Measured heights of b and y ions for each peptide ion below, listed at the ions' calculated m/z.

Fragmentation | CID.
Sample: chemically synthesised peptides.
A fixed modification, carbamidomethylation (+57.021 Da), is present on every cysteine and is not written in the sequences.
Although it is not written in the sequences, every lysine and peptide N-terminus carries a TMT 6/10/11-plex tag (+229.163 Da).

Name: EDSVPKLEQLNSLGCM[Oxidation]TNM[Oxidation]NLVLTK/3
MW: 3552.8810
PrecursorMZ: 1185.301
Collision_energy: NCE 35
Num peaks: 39
376.276 30 y1
474.240 50 b2
477.323 30 y2
590.407 70 y3
660.340 40 b4
678.892 30 b8^2+
689.476 30 y4
742.922 20 b9^2+
757.393 20 b5
799.464 10 b10^2+
802.560 20 y5
856.485 50 b11^2+
900.001 30 b12^2+
916.603 10 y6
921.970 20 y14^2+
956.543 80 b13^2+
985.054 20 b14^2+
1035.533 10 y16^2+
1063.638 30 y7
1065.069 20 b15^2+
1114.651 30 b6
1138.587 60 b16^2+
1164.084 999 y18^2+
1278.729 10 y9
1319.650 20 b19^2+
1356.777 10 b8
1376.671 20 b20^2+
1425.764 20 y10
1433.214 20 b21^2+
1447.781 50 y21^2+
1482.748 40 b22^2+
1484.836 30 b9
1539.290 10 b23^2+
1540.832 70 y23^2+
1589.814 20 b24^2+
1597.920 20 b10
1642.816 10 y12
1711.963 20 b11
1956.975 10 y15

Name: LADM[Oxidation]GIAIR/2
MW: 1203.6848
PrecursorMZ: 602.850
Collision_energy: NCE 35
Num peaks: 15
175.119 30 y1
288.203 10 y2
343.254 90 b1
359.240 20 y3
414.291 40 b2
431.726 10 y8^2+
472.324 20 y4
529.346 999 y5
676.381 480 y6
733.375 50 b5
791.408 30 y7
846.459 50 b6
862.445 80 y8
917.496 90 b7
1030.580 80 b8

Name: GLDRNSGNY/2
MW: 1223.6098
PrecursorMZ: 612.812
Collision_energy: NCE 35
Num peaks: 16
287.192 40 b1
296.124 20 y2
336.206 70 b4^2+
393.227 100 b5^2+
400.276 60 b2
413.178 20 y7^2+
436.743 70 b6^2+
465.254 70 b7^2+
515.303 719 b3
522.275 999 b8^2+
554.221 10 y5
671.404 40 b4
710.322 559 y6
825.349 50 y7
929.500 20 b7
938.433 30 y8

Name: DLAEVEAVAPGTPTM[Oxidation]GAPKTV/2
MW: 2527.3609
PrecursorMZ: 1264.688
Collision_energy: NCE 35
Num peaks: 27
458.281 20 b2
529.318 40 b3
658.361 130 b4
673.445 180 y4
744.482 20 y5
757.429 140 b5
801.503 40 y6
886.472 230 b6
948.539 10 y7
957.509 410 b7
1056.578 719 b8
1127.615 999 b9
1146.639 190 y9
1155.624 30 b19^2+
1206.148 30 b20^2+
1224.667 50 b10
1247.687 20 y10
1304.708 50 y11
1382.736 50 b12
1401.761 799 y12
1472.798 370 y13
1571.866 60 y14
1642.904 50 y15
1727.872 10 b15
1771.946 30 y16
1855.931 30 b17
1871.015 20 y17